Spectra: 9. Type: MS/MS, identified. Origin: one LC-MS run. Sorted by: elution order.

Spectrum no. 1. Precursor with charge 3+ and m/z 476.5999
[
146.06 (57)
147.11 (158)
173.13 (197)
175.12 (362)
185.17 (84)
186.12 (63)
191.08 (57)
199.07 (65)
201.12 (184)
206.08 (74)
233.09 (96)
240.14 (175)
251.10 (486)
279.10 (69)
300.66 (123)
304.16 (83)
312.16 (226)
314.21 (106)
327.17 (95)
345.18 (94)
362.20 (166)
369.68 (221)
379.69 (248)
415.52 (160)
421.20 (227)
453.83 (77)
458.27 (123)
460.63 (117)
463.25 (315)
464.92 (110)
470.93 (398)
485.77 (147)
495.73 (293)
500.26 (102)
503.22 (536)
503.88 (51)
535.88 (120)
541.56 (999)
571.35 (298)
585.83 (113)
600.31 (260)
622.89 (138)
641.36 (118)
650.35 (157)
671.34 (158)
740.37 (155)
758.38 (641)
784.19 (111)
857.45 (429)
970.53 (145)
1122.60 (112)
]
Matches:
1. KESILVSAHTSAGK (99%)
Chemical formula: C61H106N18O21
Assignments: y8 = 758.38, y9 = 857.45, precursor-17^3 = 470.93, y5 = 463.25, b5 = 571.35, y6 = 600.31, y8^2 = 379.69, int SI-28 = 173.13, int SI = 201.12, b2-18 = 240.14, y4 = 362.20, y1 = 147.11, y13^2 = 650.35, y8-18 = 740.37, y10^2 = 485.77, y10 = 970.53, b4 = 458.27, y6^2 = 300.66, y12^2 = 585.83, int SIL = 314.21, b3-18 = 327.17, b3 = 345.18, y2-18 = 186.12

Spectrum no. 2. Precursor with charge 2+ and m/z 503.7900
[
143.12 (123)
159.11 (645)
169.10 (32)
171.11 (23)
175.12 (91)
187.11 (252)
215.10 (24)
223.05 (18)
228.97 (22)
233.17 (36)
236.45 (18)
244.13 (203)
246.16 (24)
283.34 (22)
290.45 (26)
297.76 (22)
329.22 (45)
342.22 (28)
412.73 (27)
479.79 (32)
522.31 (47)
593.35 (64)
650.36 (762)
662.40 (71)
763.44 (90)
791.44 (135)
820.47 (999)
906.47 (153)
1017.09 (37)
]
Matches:
1. SVGIGAYLAR (90%)
Chemical formula: C45H75N13O13
Assignments: y8 = 820.47, y6 = 650.36, a2 = 159.11, b2 = 187.11, b3 = 244.13, int GI-28 = 143.12, y1 = 175.12, y7 = 763.44, y5 = 593.35, y4 = 522.31, b2-18 = 169.10, y3-17 = 342.22, y2 = 246.16, int GI = 171.11

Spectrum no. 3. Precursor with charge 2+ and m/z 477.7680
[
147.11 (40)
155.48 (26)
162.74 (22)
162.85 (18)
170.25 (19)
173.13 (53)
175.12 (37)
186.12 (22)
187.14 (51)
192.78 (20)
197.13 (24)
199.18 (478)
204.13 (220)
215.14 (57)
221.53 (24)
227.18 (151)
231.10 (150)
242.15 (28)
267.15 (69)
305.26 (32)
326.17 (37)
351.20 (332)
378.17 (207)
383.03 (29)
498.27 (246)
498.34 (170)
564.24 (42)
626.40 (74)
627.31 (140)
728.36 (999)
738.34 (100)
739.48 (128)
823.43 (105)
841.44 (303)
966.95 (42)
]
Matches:
1. ILTEFFGK (99%)
Chemical formula: C47H71N9O12
Assignments: y6 = 728.36, a2 = 199.18, y3 = 351.20, y7 = 841.44, y4 = 498.27, y2 = 204.13, int TEF = 378.17, b2 = 227.18, int TE = 231.10, y5 = 627.31, y7-18 = 823.43, int LT = 215.14, int LT-28 = 187.14, y1 = 147.11, int LT-18 = 197.13, y2-18 = 186.12

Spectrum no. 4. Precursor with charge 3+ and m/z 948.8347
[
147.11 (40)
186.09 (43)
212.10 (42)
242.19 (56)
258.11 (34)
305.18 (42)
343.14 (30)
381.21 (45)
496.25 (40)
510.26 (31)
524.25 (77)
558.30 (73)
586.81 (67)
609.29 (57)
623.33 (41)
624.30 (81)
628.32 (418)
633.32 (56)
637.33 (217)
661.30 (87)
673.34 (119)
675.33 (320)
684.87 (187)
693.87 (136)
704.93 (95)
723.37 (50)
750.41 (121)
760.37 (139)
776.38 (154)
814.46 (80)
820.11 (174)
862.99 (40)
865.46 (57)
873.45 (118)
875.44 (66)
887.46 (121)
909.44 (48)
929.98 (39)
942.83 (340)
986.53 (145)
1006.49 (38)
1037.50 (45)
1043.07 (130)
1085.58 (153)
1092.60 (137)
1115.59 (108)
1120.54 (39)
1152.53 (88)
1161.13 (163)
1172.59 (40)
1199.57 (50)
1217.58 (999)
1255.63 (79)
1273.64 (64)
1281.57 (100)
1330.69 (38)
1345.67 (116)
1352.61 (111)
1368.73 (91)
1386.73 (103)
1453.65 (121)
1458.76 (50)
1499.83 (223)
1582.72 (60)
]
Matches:
1. ALSDHHVLLEGTLLKPNMVTPGSESAK (99%)
Chemical formula: C124H206N34O40S
Assignments: y12 = 1217.58, b12-18^2 = 628.32, precursor-18^3 = 942.83, y7 = 675.33, b14 = 1499.83, b12^2 = 637.33, b13-18^2 = 684.87, y22^2 = 1161.13, y8 = 776.38, b20^2 = 1085.58, b9 = 986.53, b7 = 760.37, y21^2 = 1092.60, b13^2 = 693.87, y20^2 = 1043.07, b14^2 = 750.41, y25^3 = 887.46, y13^2 = 673.34, b8 = 873.45, y13 = 1345.67, b10 = 1115.59, b13 = 1386.73, b13-18 = 1368.73, b6 = 661.30, b15^2 = 814.46, b12-18 = 1255.63, b5 = 524.25, b10^2 = 558.30, b11^2 = 586.81, y9 = 875.44, b12 = 1273.64, y12^2 = 609.29, y17^2 = 865.46, int LK = 242.19, y12-18 = 1199.57, y14 = 1458.76, y3 = 305.18, int PN = 212.10, y1 = 147.11, a5 = 496.25, b16^2 = 862.99, y18^2 = 929.98, y11 = 1120.54, y25^2 = 1330.69, y10 = 1006.49, int PNM = 343.14

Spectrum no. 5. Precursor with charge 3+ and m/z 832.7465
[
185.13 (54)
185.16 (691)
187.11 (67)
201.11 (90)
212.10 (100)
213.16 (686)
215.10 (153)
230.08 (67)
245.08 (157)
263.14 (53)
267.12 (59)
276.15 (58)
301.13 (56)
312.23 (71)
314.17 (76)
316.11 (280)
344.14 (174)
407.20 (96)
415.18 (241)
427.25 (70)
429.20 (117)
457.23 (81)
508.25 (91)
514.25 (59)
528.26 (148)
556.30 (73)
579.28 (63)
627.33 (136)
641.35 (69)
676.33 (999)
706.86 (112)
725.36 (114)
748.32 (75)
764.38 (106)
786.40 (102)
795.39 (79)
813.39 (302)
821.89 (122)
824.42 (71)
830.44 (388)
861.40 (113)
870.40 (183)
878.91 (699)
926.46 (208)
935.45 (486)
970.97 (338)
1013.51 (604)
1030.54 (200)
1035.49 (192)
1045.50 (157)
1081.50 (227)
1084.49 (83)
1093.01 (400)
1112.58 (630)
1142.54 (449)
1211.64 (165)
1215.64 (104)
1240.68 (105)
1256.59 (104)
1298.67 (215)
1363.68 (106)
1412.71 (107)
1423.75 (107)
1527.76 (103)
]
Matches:
1. LVVDEAINDDNSVVSLHPATMEK (99%)
Chemical formula: C106H174N28O39S
Assignments: y6 = 676.33, y16^2 = 878.91, a2 = 185.16, b2 = 213.16, y10 = 1112.58, y9 = 1013.51, y17^2 = 935.45, y21^2 = 1142.54, y20^2 = 1093.01, y18^2 = 970.97, y7 = 813.39, int DEA = 316.11, int VDEA = 415.18, y12 = 1298.67, y19^2 = 1035.49, y16-17^2 = 870.40, int VDE = 344.14, y11 = 1211.64, int DE = 245.08, int VD = 215.10, b6 = 627.33, y15^2 = 821.89, int DEAI = 429.20, y13^2 = 706.86, y13 = 1412.71, y14^2 = 764.38, y3 = 407.20, y4 = 508.25, y20-17^2 = 1084.49, y7-18 = 795.39, int VVD = 314.17, b5 = 556.30, b3 = 312.23, b4 = 427.25, int SV = 187.11, int ND = 230.08, y5 = 579.28, y2 = 276.15, int AI = 185.13

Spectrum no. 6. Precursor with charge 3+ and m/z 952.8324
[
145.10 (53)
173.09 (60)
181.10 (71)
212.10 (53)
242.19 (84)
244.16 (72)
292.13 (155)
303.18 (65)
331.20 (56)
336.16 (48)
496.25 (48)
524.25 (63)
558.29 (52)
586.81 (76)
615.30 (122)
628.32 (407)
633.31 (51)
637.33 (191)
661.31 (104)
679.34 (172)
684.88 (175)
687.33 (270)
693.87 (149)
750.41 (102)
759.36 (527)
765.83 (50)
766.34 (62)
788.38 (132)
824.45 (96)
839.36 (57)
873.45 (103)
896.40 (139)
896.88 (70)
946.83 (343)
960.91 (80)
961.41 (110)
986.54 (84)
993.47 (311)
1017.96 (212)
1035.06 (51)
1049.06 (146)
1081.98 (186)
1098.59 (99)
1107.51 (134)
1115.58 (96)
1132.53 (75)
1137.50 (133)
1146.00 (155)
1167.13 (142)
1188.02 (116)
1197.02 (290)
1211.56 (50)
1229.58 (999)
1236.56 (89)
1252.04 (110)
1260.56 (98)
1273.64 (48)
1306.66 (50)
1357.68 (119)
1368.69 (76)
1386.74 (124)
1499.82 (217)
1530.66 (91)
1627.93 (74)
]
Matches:
1. ALSDHHVLLEGTLLKPNMVTPGSDSPK (99%)
Chemical formula: C125H206N34O40S
Assignments: y12 = 1229.58, b12-18^2 = 628.32, precursor-18^3 = 946.83, y7 = 687.33, b14 = 1499.82, b12^2 = 637.33, y13^2 = 679.34, b13^2 = 693.87, y20^2 = 1049.06, y22^2 = 1167.13, y8 = 788.38, b13 = 1386.74, y12^2 = 615.30, y13 = 1357.68, b6 = 661.31, b8 = 873.45, b14^2 = 750.41, y21^2 = 1098.59, b10 = 1115.58, int LK = 242.19, b9 = 986.54, b11^2 = 586.81, y11 = 1132.53, b15 = 1627.93, y2 = 244.16, b5 = 524.25, y3 = 331.20, int PN = 212.10, b10^2 = 558.29, b19^2 = 1035.06, a6 = 633.31, y12-18 = 1211.56, b12 = 1273.64, a5 = 496.25

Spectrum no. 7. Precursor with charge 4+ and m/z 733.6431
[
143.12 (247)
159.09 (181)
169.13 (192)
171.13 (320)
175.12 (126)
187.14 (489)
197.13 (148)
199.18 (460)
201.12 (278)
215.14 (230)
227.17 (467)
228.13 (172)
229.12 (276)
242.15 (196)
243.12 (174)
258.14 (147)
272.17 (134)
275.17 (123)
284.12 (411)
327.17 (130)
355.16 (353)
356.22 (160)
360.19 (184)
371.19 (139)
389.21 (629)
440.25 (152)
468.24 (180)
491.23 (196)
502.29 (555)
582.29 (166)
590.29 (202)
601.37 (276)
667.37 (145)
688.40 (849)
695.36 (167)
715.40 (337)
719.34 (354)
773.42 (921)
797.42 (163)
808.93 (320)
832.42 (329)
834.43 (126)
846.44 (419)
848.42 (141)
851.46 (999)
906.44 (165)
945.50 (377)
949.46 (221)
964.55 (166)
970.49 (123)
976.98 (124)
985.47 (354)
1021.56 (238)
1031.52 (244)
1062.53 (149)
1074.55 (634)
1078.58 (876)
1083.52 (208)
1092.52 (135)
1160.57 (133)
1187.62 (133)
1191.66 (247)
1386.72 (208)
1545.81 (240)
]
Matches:
1. LLEPVYMVEIQAPEGALGGIYSVLNQK (99%)
Chemical formula: C134H215N31O40S
Assignments: y7 = 851.46, y15^2 = 773.42, y10 = 1078.58, y6 = 688.40, b9 = 1074.55, y3 = 389.21, y4 = 502.29, b2 = 227.17, a2 = 199.18, b7 = 846.44, int PEG = 284.12, b8 = 945.50, int PVYMVE = 719.34, int APEG = 355.16, b6 = 715.40, y16^2 = 808.93, int VE-28 = 201.12, int VE = 229.12, y5 = 601.37, y11 = 1191.66, y15 = 1545.81, y9 = 1021.56, b12 = 1386.72, int PVYMV = 590.29, int IQ = 242.15, int PVYM = 491.23, int PEGAL = 468.24, int LN = 228.13, y8 = 964.55, b3 = 356.22, int PV = 197.13, y2-17 = 258.14, int EIQ = 371.19, b10 = 1187.62, y7-17 = 834.43, y2 = 275.17

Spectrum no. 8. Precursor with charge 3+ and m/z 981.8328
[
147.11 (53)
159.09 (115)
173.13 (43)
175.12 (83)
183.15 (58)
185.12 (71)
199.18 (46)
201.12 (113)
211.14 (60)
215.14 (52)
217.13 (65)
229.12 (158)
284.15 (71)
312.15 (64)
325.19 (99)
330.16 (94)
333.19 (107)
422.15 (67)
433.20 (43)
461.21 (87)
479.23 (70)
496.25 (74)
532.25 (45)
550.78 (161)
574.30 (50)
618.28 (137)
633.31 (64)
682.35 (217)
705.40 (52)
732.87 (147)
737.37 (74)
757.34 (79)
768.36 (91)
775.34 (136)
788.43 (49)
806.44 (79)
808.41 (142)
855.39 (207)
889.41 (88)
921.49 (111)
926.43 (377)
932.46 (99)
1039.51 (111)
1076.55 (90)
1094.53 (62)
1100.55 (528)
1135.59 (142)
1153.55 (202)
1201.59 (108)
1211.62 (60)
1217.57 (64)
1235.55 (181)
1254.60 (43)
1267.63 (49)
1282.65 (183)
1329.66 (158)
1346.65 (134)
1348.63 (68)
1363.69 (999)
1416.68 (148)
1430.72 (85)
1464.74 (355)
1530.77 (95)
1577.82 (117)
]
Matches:
1. VETATDSAPFFSLLTPLNLASSNAYWK (99%)
Chemical formula: C136H203N31O42
Assignments: y12 = 1363.69, y8 = 926.43, y13 = 1464.74, y12^2 = 682.35, y7 = 855.39, y10 = 1153.55, b12-18 = 1235.55, b2 = 229.12, y13^2 = 732.87, b8 = 775.34, y12-17 = 1346.65, y14 = 1577.82, W immonium = 159.09, a2 = 201.12, y9 = 1039.51, y2 = 333.19, int PLN = 325.19, b3 = 330.16, y6 = 768.36, y19-17^2 = 1076.55, b8-18 = 757.34, y3 = 496.25, y4^2 = 284.15, y3-17 = 479.23, b13-18 = 1348.63, b3-18 = 312.15, int PL = 211.14, int PL-28 = 183.15, y1 = 147.11, int LT = 215.14

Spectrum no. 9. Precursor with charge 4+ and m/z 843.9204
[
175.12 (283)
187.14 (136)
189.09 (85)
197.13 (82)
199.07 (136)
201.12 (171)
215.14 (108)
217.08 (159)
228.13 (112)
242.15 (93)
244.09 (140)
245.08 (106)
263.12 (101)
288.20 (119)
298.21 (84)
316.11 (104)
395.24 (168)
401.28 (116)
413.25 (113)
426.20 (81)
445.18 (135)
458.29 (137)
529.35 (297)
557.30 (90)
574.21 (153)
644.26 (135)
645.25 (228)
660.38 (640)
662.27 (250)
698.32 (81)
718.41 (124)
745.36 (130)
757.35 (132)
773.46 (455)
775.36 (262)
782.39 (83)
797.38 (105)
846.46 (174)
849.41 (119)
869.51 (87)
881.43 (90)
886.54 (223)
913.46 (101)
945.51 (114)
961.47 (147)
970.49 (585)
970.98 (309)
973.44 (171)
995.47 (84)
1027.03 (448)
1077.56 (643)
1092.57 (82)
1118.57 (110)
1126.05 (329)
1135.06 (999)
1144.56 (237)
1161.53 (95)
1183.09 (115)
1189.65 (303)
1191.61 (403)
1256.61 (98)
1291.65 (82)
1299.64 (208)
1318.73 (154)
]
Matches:
1. QAFDEAISELDTLNEESYKDSTLIMQLLR (99%)
Chemical formula: C146H234N36O53S
Assignments: y19^2 = 1135.06, y18^2 = 1077.56, y5 = 660.38, y16^2 = 970.49, y6 = 773.46, y17^2 = 1027.03, y20^2 = 1191.61, y19-18^2 = 1126.05, y10 = 1189.65, y4 = 529.35, y1 = 175.12, b7 = 775.36, b6 = 662.27, b6-17 = 645.25, y7 = 886.54, y22^2 = 1299.64, b9-18 = 973.44, int IS = 201.12, int SE = 217.08, b5-17 = 574.21, y16-18^2 = 961.47, int NE = 244.09, int SE-18 = 199.07, int TL-28 = 187.14, b6-18 = 644.26, b7-18 = 757.35, y2 = 288.20, y3 = 401.28, y20-17^2 = 1183.09, int LN = 228.13, int TL = 215.14, int DE = 245.08, int DEA = 316.11, y15^2 = 913.46, int QL = 242.15, y7-17 = 869.51, int ST = 189.09, int TL-18 = 197.13

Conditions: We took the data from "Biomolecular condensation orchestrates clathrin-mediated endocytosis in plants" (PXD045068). Species of origin: Arabidopsis thaliana. Experimental condition: strain: PSB-D; material: cell suspension culture. Protein digestion was performed with trypsin. Run on Q Exactive.